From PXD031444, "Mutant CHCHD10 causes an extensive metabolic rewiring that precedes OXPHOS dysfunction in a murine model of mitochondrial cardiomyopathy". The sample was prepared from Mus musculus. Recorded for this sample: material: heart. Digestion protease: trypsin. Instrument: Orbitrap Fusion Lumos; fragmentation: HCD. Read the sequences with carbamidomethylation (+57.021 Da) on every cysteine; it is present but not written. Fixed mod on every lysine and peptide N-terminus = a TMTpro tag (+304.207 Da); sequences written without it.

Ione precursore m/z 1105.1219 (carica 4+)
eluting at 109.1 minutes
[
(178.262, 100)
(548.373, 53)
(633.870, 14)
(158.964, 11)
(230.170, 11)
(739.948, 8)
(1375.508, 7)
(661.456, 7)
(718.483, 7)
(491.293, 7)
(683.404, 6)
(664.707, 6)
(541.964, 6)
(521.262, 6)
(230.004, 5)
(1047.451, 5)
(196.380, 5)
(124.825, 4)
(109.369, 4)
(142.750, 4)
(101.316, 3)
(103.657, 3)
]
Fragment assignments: 548.373 [y2], 633.870 [b5^2+], 739.948 [b7^2+], 661.456 [y3], 491.293 [b1], 683.404 [b6^2+]
Ranking:
- WLKDDVLYETETPPDLEKGVCELLIPK, 60%